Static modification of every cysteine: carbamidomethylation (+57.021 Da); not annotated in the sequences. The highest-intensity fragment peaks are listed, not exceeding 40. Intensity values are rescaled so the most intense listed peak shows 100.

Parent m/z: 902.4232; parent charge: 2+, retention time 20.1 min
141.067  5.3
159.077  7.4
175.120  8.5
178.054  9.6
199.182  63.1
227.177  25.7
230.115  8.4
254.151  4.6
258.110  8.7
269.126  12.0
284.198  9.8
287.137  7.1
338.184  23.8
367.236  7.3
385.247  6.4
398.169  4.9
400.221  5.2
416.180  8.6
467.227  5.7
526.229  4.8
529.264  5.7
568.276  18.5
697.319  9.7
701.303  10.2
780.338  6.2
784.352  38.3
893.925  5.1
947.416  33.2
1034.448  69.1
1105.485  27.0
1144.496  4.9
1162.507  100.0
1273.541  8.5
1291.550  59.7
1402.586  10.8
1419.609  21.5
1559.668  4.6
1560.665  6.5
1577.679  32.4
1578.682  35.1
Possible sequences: {"LIGTQEGASYSETEYR": 0.99}
Formula: C77H118N20O30
Calculated monoisotopic mass: 1802.8323 Da
Bond coverage: 14 of 15
From protein: Putative tetracenomycin polyketide synthesis 8-O-methyltransferase (tcmO, Q1Q4M5)
Residues: 291-306
Species: Kuenenia stuttgartiensis
Stretches of unproven order: none
What each peak is:
mz,ion
141.067,int GT-H2O
159.077,int GT
175.120,y_1
199.182,a_2
227.177,b_2
230.115,int TQ
258.110,int QE
269.126,int GTQ-H2O
284.198,b_3
287.137,int GTQ
338.184,y_2
367.236,b_4-H2O
385.247,b_4
400.221,int IGTQ
416.180,int GTQE
467.227,y_3
568.276,y_4
697.319,y_5
701.303,y_12-H2O²⁺
780.338,y_14-H2O²⁺
784.352,y_6
947.416,y_7
1034.448,y_8
1105.485,y_9
1144.496,y_10-H2O
1162.507,y_10
1273.541,y_11-H2O
1291.550,y_11
1402.586,y_12-NH3
1419.609,y_12
1559.668,y_14-H2O
1560.665,y_14-NH3
1577.679,y_14
1578.682,y_14+i

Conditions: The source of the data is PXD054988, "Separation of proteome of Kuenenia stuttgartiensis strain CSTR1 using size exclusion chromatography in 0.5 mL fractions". The origin of the sample is Candidatus Kuenenia stuttgartensis. Digestion protease: trypsin. Note that the data were acquired on Orbitrap Fusion with HCD fragmentation.